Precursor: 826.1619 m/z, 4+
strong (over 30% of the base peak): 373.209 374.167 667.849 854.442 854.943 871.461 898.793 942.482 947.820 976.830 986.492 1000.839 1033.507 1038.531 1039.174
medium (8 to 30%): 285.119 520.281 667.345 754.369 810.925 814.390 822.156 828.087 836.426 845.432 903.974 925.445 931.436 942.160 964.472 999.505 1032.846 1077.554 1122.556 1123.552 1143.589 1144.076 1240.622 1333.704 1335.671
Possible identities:
* STNASFTLGHGFQFVSLSSPLHN(deam)HTLFPEK | 99%
PTMs: deamidation on N23 | Elemental formula: C151H221N39O45 | Calculated monoisotopic mass: 3300.6204 Da | Mass error: -0.6 ppm | Bonds covered: 17 of 29 | From protein: Zinc finger protein 281 (ZNF281, Q9Y2X9) | Position in protein: 679-708 | Order taken from the database: S1-T2, N3-A4, T7-L8, G9-H10, G11-F14, H24-L26, P28-K30
Peak identities:
285.119: b3-H2O
373.209: y3
374.167: b4
520.281: y4
667.345: y11^2+
667.849: y11^2+ isotope
754.369: y13^2+
810.925: y14^2+
845.432: y15-H2O^2+
854.442: y15^2+
854.943: y15^2+ isotope
871.461: y7
898.793: y24^3+
903.974: y16^2+
947.820: y25^3+
976.830: y26^3+
986.492: y8
1033.507: b20^2+
1038.531: y28^3+
1123.552: y9
1143.589: y20^2+
1240.622: y22^2+
1333.704: y11

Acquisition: Species sampled: Homo sapiens. Sample details: strain: U2OS; treatment: hydroxyurea; time: 2 h; extract: His10-SUMO-2 conjugate purification (denaturing). Digestion protease: trypsin. Fragmented using HCD.